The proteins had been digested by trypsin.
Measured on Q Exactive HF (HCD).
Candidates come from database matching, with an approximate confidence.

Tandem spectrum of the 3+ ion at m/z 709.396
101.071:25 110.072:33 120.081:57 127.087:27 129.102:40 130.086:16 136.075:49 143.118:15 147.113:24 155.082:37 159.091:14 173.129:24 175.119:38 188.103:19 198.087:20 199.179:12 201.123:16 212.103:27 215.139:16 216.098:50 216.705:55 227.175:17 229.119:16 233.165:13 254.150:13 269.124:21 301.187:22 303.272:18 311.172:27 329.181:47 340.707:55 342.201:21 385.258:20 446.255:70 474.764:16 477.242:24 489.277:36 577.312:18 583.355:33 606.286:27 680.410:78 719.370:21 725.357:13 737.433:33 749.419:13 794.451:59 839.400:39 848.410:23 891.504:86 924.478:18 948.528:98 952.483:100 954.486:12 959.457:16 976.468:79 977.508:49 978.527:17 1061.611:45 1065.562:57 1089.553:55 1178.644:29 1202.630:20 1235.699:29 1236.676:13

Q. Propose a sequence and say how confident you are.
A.
  ASLAASHSNLLLGPGGPPTPLR - 0.99

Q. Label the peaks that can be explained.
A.
b10	952.483
y10	948.528
y9	891.504
y6	680.410
y9++	446.255
y8	794.451
b11	1065.562
y6++	340.707
y11	1061.611
b9	839.400
y1	175.119
GP internal	155.082
y5	583.355
immonium H	110.072
y7	737.433
b12	1178.644
GP-CO internal	127.087
GPG internal	212.103
SL-CO internal	173.129
GPGG internal	269.124
y3	385.258
LL internal	227.175
y10++	474.764
SL internal	201.123
b3-H2O	254.150
b8	725.357
LL-CO internal	199.179
Probably mixed in: NTLIQELESSQR (2+, m/z 709.37): b2 216.098, b3 329.181, y4 477.242, y5 606.286, y6 719.370, y7 848.410, y8 976.468, y9 1089.553, y10 1202.630